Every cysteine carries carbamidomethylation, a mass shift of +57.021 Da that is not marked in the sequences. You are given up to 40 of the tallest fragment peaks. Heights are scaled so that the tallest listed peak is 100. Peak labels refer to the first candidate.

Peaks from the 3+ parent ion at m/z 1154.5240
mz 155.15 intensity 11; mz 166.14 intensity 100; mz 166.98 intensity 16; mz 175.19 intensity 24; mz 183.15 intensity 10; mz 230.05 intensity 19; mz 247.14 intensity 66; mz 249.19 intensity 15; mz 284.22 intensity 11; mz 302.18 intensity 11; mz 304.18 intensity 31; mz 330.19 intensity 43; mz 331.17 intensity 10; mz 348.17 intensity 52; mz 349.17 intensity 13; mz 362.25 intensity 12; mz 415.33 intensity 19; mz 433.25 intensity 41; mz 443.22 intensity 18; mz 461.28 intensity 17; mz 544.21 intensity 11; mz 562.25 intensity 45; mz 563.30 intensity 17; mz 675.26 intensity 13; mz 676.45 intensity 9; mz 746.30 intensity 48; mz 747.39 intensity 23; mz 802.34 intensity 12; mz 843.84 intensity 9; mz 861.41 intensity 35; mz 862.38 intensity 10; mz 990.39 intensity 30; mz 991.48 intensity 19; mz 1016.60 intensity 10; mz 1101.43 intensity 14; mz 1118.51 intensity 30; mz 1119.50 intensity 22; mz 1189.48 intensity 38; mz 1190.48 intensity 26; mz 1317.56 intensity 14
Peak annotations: y1 = 175.19, b2-NH3 = 230.05, b2 = 247.14, y2 = 304.18, b3-H2O = 330.19, b3 = 348.17, y3 = 433.25, b4-H2O = 443.22, b4 = 461.28, y4-H2O = 544.21, y4 = 562.25, y4 13C = 563.30, y5 = 675.26, y6 = 746.30, y6 13C = 747.39, y7 = 861.41, y7 13C = 862.38, y8 = 990.39, y8 13C = 991.48, b18++ = 1016.60, y9-NH3 = 1101.43, y9 = 1118.51, y9 13C = 1119.50, y10 = 1189.48, y10 13C = 1190.48, y11 = 1317.56
Putative IDs:
1) VM(ox)TLAESM(ox)TEHPELTAEEIQAQEDAIEEER	firm
Mods: oxidation on M2 and oxidation on M8; Elemental formula: C142H229N37O59S2; Mass error: +0.1 ppm; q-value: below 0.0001; Protein match: Uncharacterized protein (SPN3US_0055, G5DEE8); Species: Salmonella phage; Residues whose order the peaks leave open: V1-M2, A5-E18

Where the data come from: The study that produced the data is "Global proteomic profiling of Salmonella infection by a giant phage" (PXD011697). The biological material was derived from Salmonella phage SPN3US. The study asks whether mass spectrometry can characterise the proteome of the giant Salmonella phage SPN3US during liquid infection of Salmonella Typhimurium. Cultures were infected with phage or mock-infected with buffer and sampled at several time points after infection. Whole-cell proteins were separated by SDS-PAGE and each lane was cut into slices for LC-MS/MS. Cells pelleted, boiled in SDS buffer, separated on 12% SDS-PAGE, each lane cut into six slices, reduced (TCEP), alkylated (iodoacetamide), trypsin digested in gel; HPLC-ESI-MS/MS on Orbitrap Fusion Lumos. Conditions of this sample: material: cells; medium: M9CA medium with glucose. Proteolytic enzyme: trypsin. Instrument | Orbitrap Fusion Lumos. Fragment tolerance: 0.5 m/z.